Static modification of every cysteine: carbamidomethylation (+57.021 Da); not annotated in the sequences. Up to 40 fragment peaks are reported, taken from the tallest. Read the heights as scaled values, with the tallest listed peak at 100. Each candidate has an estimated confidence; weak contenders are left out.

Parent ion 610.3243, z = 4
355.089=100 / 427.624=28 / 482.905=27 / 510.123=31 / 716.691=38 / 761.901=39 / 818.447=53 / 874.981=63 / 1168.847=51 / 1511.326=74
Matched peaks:
m/z 761.901: y14^2
m/z 818.447: y15^2 +L
m/z 874.981: y16^2 +I
First choice: NGYNQIILNARPNGVNQDGKPR
Confidence in the match: 60%

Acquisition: Sample organism: Arabidopsis thaliana. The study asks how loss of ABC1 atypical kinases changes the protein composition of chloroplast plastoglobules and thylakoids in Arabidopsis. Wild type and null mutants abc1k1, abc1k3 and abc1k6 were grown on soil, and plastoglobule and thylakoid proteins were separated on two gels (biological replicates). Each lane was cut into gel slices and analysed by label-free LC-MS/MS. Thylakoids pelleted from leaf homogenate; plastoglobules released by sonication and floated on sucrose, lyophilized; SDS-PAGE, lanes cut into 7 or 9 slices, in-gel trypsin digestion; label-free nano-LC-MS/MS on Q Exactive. Conditions of this sample: strain: Col-0; time: 2.5 weeks growth; medium: soil, 16 hour photoperiod. The enzyme used for digestion was trypsin. Measured on Q Exactive.